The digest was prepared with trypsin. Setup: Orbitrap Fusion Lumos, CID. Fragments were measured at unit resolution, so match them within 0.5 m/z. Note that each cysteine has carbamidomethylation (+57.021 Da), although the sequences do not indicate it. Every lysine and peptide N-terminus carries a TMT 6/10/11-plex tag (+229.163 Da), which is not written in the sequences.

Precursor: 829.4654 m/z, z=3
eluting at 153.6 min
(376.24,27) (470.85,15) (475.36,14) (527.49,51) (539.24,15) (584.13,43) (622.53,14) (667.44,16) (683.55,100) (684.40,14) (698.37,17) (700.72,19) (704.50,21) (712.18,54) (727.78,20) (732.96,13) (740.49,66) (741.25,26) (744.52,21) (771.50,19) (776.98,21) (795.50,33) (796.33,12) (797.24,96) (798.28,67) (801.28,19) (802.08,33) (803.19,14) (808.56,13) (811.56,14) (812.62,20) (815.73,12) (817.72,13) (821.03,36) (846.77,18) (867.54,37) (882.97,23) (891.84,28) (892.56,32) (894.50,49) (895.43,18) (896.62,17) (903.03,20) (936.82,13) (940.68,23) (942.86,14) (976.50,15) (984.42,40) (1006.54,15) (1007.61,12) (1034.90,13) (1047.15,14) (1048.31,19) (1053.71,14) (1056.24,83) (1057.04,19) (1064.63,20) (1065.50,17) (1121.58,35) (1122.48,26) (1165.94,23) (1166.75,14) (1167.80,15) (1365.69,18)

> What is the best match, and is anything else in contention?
{"QQVLLELLQAGGIVQFEESR": "99%"}

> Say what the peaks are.
b10^2 683.55, b13^2 797.24, b12^2 740.49, b11^2 712.18, y7 894.50, b8^2 584.13, b16^2 984.42, y10 1121.58, y6 795.50, y10 isotope 1122.48, b6 940.68, y9 1064.63, b14^2 846.77, y7 isotope 895.43, b4 698.37, y5 667.44, b5 811.56, b7 1053.71, y6 isotope 796.33

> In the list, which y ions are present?
y5, y6, y7, y9 and y10.